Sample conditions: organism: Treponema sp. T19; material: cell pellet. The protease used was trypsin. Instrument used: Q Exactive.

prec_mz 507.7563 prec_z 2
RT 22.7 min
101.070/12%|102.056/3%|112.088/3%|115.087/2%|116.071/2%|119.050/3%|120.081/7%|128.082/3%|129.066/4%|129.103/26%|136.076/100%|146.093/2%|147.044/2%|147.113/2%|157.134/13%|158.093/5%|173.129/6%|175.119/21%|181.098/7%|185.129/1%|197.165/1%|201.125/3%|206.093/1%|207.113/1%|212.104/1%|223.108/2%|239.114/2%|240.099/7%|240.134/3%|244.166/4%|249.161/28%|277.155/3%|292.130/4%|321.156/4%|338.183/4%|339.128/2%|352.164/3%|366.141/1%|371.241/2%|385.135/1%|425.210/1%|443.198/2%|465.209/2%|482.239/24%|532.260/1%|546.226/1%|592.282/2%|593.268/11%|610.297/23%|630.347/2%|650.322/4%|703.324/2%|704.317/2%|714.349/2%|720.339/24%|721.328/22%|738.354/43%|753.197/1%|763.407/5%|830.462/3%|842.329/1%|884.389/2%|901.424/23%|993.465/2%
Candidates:
- IYQQGSYR, 99%
Modified residues: none; Monoisotopic mass: 1013.4930 Da; Error: +4.9 ppm; Intensity explained: 72%; Bond coverage: 7 of 7; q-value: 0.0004; Source protein: DUF4015 domain-containing protein (HMPREF9195_00373, A0AA87NNQ7); Residues: 596-603; Order not shown by the fragments: none
Identified fragments: Q immonium (101.07), R-NH3 immonium (112.09), Y immonium (136.08), y1-NH3 (158.09), y1 (175.12), a2 (249.16), b2 (277.16), internal YQ (292.13), y2-NH3 (321.16), y2 (338.18), y3 (425.21), y4-NH3 (465.21), y4 (482.24), y5-H2O (592.28), y5-NH3 (593.27), y5 (610.30), y6-H2O (720.34), y6-NH3 (721.33), y6 (738.35), y7-NH3 (884.39), y7 (901.42)